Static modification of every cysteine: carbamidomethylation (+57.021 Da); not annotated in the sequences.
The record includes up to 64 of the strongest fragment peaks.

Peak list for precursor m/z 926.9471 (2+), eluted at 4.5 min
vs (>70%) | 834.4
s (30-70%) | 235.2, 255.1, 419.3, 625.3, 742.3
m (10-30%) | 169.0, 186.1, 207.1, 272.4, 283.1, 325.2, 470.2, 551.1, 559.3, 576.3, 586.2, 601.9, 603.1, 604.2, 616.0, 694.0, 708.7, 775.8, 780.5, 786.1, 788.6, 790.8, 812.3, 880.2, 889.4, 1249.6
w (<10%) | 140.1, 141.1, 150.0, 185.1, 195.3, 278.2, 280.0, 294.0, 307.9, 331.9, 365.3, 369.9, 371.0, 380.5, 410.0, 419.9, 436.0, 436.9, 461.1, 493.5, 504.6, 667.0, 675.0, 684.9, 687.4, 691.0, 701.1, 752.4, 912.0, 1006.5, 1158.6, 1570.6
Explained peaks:
ion	m/z
y4	470.2
y11	1249.6
y11++	625.3
y12++	694.0
y13++	742.3
y14++	786.1
y15++	834.4
b2	186.1
b3	283.1
b6	604.2
y9-H2O	1006.5
y12-H2O++	684.9
y16-H2O++	889.4
b2-NH3	169.0
b6-H2O	586.2
b8-NH3	812.3
a3	255.1
a6	576.3
First choice: GQPSPHPQGSHCLPTPR
Confidence in the match: firm, 99%
Modified residues: only the fixed ones
Monoisotopic mass: 1851.8798 Da
Precursor mass error: -0.1 ppm
Bond coverage: 6 of 16
Order not fixed by the main ion series: G1-Q2, P7-L13, P14-R17

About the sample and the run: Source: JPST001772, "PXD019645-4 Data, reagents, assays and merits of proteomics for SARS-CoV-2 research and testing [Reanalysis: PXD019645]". Cleavage enzyme: trypsin. Recorded on Orbitrap Fusion Lumos. Expect fragment mass errors of up to 0.5 m/z.